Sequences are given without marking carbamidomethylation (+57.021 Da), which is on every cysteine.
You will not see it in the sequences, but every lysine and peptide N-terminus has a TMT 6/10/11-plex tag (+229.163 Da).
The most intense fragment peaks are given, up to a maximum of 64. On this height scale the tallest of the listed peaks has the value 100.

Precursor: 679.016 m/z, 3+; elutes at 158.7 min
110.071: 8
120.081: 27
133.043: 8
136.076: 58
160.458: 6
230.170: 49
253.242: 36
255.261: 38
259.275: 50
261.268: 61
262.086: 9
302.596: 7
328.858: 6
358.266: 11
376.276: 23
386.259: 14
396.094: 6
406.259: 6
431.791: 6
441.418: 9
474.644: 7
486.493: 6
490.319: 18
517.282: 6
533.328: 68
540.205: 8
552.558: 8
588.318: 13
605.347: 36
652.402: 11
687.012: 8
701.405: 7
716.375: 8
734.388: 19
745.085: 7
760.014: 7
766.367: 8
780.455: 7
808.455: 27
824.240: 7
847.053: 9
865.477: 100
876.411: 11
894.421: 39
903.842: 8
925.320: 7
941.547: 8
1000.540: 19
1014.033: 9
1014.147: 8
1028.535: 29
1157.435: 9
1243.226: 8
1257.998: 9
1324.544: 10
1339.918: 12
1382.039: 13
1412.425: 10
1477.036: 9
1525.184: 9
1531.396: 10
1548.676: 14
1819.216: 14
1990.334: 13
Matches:
1. GVFFQGYLCEDNK, probability 0.99
Theoretical neutral mass: 2034.0286 Da
Intensity explained: 52%
Cleavages seen: 10 of 12
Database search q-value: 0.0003
Residues the ladder does not order: G1-V2, F4-Q5
Ions assigned:
865.477  b6
533.328  b3
136.076  imm Y
230.170  tag ion
894.421  y5
605.347  y3
1028.535  b7
120.081  imm F
808.455  b5
376.276  y1
1000.540  a7
734.388  y4
490.319  y2
386.259  b2
588.318  y3-17
358.266  a2
876.411  y5-18
716.375  y4-18
133.043  imm C(cam)
780.455  a5

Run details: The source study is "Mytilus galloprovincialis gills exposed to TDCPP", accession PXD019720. Sample species: Mytilus galloprovincialis. Experimental condition: run type: fraction series; material: gills; mixed conditions: control, solvent control (acetone) and TDCPP 10 µg/L at 7 and 28 days; extract: high pH reversed-phase peptide fraction; fraction: fraction 6. Cleavage enzyme: trypsin. Tandem mass spectra were obtained on LTQ Orbitrap Elite.